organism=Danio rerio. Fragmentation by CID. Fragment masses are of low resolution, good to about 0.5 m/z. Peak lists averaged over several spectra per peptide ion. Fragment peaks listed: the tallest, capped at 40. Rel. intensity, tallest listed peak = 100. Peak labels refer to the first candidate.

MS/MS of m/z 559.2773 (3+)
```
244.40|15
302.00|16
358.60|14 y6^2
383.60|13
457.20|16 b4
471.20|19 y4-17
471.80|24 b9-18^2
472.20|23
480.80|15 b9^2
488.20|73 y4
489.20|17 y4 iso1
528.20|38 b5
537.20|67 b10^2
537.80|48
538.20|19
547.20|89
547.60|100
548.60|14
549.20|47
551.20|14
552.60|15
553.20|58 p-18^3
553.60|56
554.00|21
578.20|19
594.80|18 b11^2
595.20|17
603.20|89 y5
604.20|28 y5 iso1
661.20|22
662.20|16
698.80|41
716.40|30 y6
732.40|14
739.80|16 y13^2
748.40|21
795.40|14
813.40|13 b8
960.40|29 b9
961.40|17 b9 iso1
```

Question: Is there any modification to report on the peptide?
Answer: Negative.

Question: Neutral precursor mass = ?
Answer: 1674.810 Da, the result of (m/z minus 1.00728) times 3.

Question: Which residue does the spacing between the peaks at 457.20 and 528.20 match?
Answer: A gap of 71.00 fits alanine (A), residue mass 71.04.

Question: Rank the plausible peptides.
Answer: VVEEAPSTFLDPDTR
Est. probability: 99%